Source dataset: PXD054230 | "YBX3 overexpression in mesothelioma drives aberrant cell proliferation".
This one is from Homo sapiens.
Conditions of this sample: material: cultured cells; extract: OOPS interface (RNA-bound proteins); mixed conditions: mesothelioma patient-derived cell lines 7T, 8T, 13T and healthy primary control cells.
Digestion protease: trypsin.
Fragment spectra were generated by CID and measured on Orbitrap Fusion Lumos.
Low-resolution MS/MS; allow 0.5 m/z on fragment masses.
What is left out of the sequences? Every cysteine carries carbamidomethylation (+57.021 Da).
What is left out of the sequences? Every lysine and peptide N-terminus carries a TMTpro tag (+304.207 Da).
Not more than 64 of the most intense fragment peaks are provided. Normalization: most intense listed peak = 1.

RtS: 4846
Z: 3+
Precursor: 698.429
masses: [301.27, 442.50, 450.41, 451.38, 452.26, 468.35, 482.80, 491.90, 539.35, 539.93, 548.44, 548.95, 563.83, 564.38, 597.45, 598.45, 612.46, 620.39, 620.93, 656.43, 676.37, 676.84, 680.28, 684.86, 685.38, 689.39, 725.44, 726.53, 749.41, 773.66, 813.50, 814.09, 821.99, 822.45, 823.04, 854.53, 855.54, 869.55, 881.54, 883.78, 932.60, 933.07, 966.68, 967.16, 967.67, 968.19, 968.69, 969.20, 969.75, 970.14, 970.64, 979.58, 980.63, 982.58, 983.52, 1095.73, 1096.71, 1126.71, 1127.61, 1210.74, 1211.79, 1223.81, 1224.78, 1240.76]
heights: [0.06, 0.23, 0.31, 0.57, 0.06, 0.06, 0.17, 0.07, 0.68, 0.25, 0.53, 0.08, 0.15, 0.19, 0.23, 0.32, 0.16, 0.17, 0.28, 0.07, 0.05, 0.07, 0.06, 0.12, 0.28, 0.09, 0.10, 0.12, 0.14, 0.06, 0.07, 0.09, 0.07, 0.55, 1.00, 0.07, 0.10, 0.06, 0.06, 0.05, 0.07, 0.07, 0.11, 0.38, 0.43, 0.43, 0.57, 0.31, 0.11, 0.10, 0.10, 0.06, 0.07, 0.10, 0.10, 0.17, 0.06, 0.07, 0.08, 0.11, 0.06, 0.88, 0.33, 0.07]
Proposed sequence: YQSVSLLDKK, probability 90%
Theoretical neutral mass: 2092.2714 Da
Backbone bonds with an ion: 8 of 9
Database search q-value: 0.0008
Protein match: Leucyl-cystinyl aminopeptidase (LNPEP, Q9UIQ6)
Location: 668-677
Taxon: Homo sapiens
Order not fixed by the main ion series: S3-V4
Matched peaks:
m/z 539.35: b7-H2O 2+
m/z 451.38: y1
m/z 822.45: b9 2+
m/z 548.44: b7 2+
m/z 442.50: y2 2+
m/z 482.80: b6-H2O 2+
m/z 1095.73: b7
m/z 749.41: y8 2+
m/z 1210.74: b8
m/z 982.58: b6
m/z 656.43: y6 2+
m/z 491.90: b6 2+
m/z 980.63: y3-H2O
m/z 869.55: b5
m/z 1211.79: b8 M+1
m/z 468.35: b1
m/z 1096.71: b7 M+1
m/z 452.26: y1 M+1
m/z 883.78: y2